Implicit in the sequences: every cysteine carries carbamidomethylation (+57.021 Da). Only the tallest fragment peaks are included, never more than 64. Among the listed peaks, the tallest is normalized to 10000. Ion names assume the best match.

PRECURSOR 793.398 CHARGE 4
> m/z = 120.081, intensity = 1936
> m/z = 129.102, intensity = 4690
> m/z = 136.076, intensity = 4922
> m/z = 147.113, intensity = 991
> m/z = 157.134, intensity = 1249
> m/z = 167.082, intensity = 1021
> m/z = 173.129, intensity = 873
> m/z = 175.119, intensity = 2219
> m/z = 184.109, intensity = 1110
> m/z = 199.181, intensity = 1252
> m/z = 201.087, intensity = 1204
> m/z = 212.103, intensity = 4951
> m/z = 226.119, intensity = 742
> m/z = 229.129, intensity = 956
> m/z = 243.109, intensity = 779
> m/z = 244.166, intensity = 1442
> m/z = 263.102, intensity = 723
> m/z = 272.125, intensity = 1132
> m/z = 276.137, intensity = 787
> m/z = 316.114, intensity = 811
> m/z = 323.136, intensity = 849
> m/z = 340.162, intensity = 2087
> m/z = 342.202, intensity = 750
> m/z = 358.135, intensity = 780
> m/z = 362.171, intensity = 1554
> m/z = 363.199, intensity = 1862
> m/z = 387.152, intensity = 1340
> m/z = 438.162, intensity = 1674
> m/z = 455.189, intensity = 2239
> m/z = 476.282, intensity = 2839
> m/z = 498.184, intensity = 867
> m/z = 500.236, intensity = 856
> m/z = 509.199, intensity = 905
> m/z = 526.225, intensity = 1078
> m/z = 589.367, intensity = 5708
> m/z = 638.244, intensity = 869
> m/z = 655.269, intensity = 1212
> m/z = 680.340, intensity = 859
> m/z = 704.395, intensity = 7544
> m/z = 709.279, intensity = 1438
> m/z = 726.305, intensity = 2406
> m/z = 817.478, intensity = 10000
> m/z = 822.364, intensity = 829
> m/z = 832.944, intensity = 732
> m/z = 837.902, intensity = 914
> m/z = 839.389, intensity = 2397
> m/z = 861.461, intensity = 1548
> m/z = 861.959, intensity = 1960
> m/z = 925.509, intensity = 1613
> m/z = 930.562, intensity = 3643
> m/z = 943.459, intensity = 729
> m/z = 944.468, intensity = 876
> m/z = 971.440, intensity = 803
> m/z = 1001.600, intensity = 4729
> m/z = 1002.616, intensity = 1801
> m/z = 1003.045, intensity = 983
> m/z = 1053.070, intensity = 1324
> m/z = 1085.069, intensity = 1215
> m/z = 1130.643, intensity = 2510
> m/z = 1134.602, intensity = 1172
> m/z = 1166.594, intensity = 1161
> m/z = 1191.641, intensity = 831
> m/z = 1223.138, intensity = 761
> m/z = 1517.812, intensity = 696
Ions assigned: {"175.119": "y1", "363.199": "y3", "476.282": "y4", "589.367": "y5", "704.395": "y6", "817.478": "y7", "930.562": "y8", "1001.600": "y9", "1130.643": "y10", "1517.812": "y14", "832.944": "y15 2+", "861.461": "y16 2+", "925.509": "y17 2+", "1085.069": "y20 2+", "1166.594": "y21 2+", "1223.138": "y22 2+", "944.468": "y26 3+", "212.103": "b2", "340.162": "b3", "455.189": "b4", "526.225": "b5", "655.269": "b6", "726.305": "b7", "839.389": "b8", "1053.070": "y20-CH4SO 2+", "1134.602": "y21-CH4SO 2+", "323.136": "b3-NH3", "438.162": "b4-NH3", "509.199": "b5-NH3", "638.244": "b6-NH3", "709.279": "b7-NH3", "822.364": "b8-NH3", "184.109": "a2", "201.087": "internal AE", "243.109": "internal NQ", "272.125": "internal AEA", "276.137": "internal M(+15.99)K", "316.114": "internal DAE", "342.202": "internal ILD", "358.135": "internal NQD", "387.152": "internal DAEA", "120.081": "Imm-F", "136.076": "Imm-Y", "861.959": "y16 2+ 13C"}
Match: PNQDAEALYTAM(+15.99)KGFGSDKEAILDIITSR (0.99)
Formula: C137H220N36O48S | Theoretical neutral mass: 3169.5601 Da | Bonds covered: 21 of 28 | Protein: Annexin A6 (ANXA6, P08133) | Species: Homo sapiens | Order not shown by the fragments: P1-N2, T10-M12, G16-K19, T27-S28

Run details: Taxonomy: Homo sapiens. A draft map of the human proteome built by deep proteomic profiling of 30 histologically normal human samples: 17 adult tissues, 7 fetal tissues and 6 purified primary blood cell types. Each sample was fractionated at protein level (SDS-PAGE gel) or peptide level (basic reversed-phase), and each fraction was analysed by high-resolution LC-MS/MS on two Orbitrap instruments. The sample: clinical group: histologically normal; time: adult; material: natural killer cells; extract: basic reversed-phase peptide fractionation; method: basic reversed-phase fractionation, LTQ Orbitrap Elite; fraction: 27. These are HCD spectra.